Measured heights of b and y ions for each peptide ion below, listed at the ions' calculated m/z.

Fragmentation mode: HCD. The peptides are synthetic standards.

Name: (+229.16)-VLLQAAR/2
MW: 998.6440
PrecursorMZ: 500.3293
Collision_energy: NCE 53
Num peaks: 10
175.12 79 y1
246.16 9 y2
317.19 7 y3
329.24 87 b1
442.32 100 b2
445.25 4 y4
555.41 35 b3
558.34 5 y5
671.42 4 y6
683.47 7 b4

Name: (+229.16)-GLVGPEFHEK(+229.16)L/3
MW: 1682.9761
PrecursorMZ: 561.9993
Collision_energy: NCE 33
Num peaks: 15
378.23 93 y4^2
400.28 14 b2
451.77 50 y5^2
489.36 71 y2
499.34 29 b3
533.80 43 b8^2
556.37 64 b4
564.82 14 y7^2
593.33 14 y8^2
598.32 43 b9^2
618.40 100 y3
755.46 36 y4
782.46 64 b6
902.53 14 y5
929.53 43 b7

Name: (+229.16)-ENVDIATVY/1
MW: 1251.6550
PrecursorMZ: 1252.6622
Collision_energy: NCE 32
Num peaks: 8
359.21 8 b1
473.26 15 b2
572.32 12 b3
687.35 100 b4
800.44 38 b5
871.47 38 b6
972.52 26 b7
1071.59 10 b8

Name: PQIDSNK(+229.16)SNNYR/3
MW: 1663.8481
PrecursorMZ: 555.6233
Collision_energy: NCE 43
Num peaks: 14
175.12 100 y1
226.12 81 b2
338.18 17 y2
452.23 12 y3
505.78 6 y6^2
562.80 5 y7^2
566.27 9 y4
606.32 26 y8^2
607.32 6 b9^2
653.30 19 y5
663.83 17 y9^2
664.34 9 b10^2
720.38 9 y10^2
1327.68 3 b10

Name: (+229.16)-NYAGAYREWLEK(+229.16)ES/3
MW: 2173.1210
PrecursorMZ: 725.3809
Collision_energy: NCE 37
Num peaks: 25
344.21 63 b1
507.28 45 b2
513.27 39 b7^2
577.79 18 b8^2
578.31 42 b3
592.35 58 y3
635.34 48 b4
653.35 9 y8^2
670.83 12 b9^2
706.37 100 b5
721.39 67 y4
727.37 12 b10^2
734.89 6 y9^2
770.40 4 y10^2
791.90 37 b11^2
798.91 22 y11^2
834.48 70 y5
869.44 33 b6
915.96 35 y13^2
1020.56 44 y6
1025.54 3 b7
1149.60 27 y7
1154.58 4 b8
1453.74 3 b10
1582.79 4 b11

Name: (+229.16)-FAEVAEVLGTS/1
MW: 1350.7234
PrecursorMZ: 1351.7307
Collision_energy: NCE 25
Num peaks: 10
377.24 6 b1
448.28 6 b2
577.32 19 b3
676.39 23 b4
747.42 28 b5
876.47 55 b6
975.53 100 b7
1088.62 93 b8
1145.64 37 b9
1246.69 44 b10

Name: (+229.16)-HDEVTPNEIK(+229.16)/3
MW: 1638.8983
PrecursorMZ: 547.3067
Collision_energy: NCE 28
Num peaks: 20
241.63 1 b2^2
306.15 15 b3^2
355.69 19 b4^2
366.73 2 y4^2
367.23 3 b1
376.28 50 y1
406.21 19 b5^2
415.25 100 y5^2
454.74 3 b6^2
465.78 11 y6^2
482.26 5 b2
489.36 25 y2
511.76 3 b7^2
576.28 8 b8^2
611.30 11 b3
618.40 12 y3
710.37 14 b4
732.45 8 y4
811.41 33 b5
829.50 16 y5

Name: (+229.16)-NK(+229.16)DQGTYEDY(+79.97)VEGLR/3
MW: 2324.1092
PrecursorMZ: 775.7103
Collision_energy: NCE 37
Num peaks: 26
175.12 38 y1
288.20 5 y2
344.21 8 b1
345.22 38 y3
351.24 5 b2^2
408.75 100 b3^2
472.78 16 b4^2
474.27 6 y4
501.29 13 b5^2
551.82 19 b6^2
573.34 4 y5
633.35 10 b7^2
697.87 12 b8^2
755.38 46 b9^2
816.37 15 y6
876.90 12 b10^2
926.43 5 b11^2
931.39 6 y7
990.95 5 b12^2
991.46 3 y14^2
1019.46 3 b13^2
1060.43 2 y8
1076.01 9 b14^2
1223.50 5 y9
1324.55 2 y10
1381.57 3 y11

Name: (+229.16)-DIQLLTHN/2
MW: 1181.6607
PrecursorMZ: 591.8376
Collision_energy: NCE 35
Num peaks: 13
133.06 4 y1
270.12 96 y2
345.20 22 b1
371.17 34 y3
458.28 21 b2
484.25 5 y4
525.81 16 b7^2
586.34 86 b3
597.34 2 y5
699.42 100 b4
812.51 71 b5
838.48 1 y7
913.56 57 b6

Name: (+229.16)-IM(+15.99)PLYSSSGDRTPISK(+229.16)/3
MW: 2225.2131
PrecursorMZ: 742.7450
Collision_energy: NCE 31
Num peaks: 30
337.23 17 y4^2
343.25 66 b1
376.28 28 y1
387.75 4 y5^2
463.31 26 y2
465.80 100 y6^2
490.29 27 b2
523.31 2 y7^2
551.82 6 y8^2
576.39 8 y3
587.34 3 b3
595.34 7 y9^2
638.86 12 y10^2
673.44 68 y4
682.37 14 y11^2
700.43 11 b4
726.87 23 b11^2
763.90 17 y12^2
774.49 31 y5
777.40 14 b12^2
820.45 8 y13^2
863.49 10 b5
868.97 88 y14^2
882.46 6 b14^2
925.98 4 b15^2
930.59 4 y6
942.49 46 y15^2
950.52 4 b6
1037.55 21 b7
1296.63 14 b10

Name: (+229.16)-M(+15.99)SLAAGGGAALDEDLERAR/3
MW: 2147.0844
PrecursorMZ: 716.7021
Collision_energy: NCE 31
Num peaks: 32
175.12 33 y1
201.63 29 y3^2
246.16 5 y2
322.70 90 y5^2
377.21 10 b1
380.21 14 y6^2
402.26 5 y3
444.73 100 y7^2
502.24 5 y8^2
558.79 5 y9^2
577.32 5 b3
594.30 10 y10^2
644.38 5 y5
648.36 10 b4
658.33 5 y12^2
715.36 10 y14^2
719.40 10 b5
750.87 10 y15^2
759.41 5 y6
786.39 24 y16^2
842.93 24 y17^2
886.45 38 y18^2
888.45 10 y7
890.46 29 b8
951.98 10 b17^2
961.50 14 b9
987.49 24 b18^2
1003.48 10 y8
1032.53 14 b10
1116.56 5 y9
1260.65 19 b12
1504.72 10 b14